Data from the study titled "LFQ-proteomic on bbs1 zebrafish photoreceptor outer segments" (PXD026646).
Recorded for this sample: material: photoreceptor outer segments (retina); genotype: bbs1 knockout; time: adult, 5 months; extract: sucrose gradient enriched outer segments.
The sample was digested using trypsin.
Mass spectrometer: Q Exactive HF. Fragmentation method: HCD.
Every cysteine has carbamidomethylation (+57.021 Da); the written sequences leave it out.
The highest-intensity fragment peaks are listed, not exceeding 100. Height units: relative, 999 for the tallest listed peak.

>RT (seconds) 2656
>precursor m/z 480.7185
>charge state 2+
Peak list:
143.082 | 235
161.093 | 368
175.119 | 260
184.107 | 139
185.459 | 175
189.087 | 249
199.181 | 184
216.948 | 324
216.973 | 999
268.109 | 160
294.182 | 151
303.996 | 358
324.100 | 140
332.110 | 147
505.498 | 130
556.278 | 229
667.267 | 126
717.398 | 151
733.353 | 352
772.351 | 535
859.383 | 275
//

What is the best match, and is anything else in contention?
TSSEDFFK
Probability: 99%

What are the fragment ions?
161.093 -> a2, 189.087 -> b2, 294.182 -> y2, 332.110 -> SED internal, 556.278 -> y4, 772.351 -> y6, 859.383 -> y7

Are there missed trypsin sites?
None were missed.

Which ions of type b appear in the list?
b2.

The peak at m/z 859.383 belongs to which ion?
It is y7 at m/z 859.383: the last 7 residues (SSEDFFK), charge 1+.